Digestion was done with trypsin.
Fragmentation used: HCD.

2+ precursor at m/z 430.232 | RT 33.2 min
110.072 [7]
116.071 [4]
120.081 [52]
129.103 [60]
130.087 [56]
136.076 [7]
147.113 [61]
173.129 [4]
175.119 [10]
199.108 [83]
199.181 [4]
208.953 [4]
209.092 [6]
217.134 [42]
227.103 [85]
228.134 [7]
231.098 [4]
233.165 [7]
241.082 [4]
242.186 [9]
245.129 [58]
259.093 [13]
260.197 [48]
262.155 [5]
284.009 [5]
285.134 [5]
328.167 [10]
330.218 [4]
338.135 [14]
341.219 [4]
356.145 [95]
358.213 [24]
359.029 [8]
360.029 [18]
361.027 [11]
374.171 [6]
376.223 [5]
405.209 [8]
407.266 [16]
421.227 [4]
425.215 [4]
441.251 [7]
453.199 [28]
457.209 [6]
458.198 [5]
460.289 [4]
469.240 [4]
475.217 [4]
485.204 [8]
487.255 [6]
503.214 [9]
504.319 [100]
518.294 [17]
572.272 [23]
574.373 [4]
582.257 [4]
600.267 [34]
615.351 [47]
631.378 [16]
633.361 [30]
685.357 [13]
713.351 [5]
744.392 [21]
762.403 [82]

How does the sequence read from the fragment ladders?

Precursor m/z 430.232, charge 2+, neutral mass 858.449 Da.

y ions: C-terminus first, starting mass water plus a proton (19.018):
y1 147.113: +128.095 = K
y2 260.197: +113.084 = L/I
y3 407.266: +147.069 = F
y4 504.319: +97.053 = P
y5 633.361: +129.042 = E
y6 762.403: +129.042 = E
Last y ion to MH+: 97.05 = P

b-ion series, N-terminus onward, starting at 1.007 (a proton):
b2 227.103: +226.096 = a gap, perhaps E + P
b3 356.145: +129.042 = E
b4 453.199: +97.054 = P
b5 600.267: +147.068 = F
b6 713.351: +113.084 = L/I
Between the last b ion and the whole peptide (MH+ - H2O): 128.10 = K

This spectrum was matched to PEEPFLK, which has a computed mass of 858.449 Da. These steps cannot tell L from I.

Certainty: 99%
Peak annotations: 504.319 y4, 356.145 b3, 227.103 b2, 199.108 a2, 762.403 y6, 147.113 y1, 129.103 y1-H2O, 245.129 internal PF, 130.087 y1-NH3, 120.081 imm. F, 260.197 y2, 615.351 y5-H2O, 217.134 internal PF-CO, 600.267 b5, 633.361 y5, 453.199 b4, 358.213 internal PFL, 572.272 a5, 744.392 y6-H2O, 407.266 y3, 338.135 b3-H2O, 685.357 a6, 259.093 internal EE, 242.186 y2-H2O, 503.214 internal EEPF, 374.171 internal EPF, 209.092 b2-H2O, 487.255 internal EPFL, 713.351 b6, 421.227 precursor-H2O^2+, 231.098 internal EE-CO, 241.082 internal EE-H2O, 582.257 b5-H2O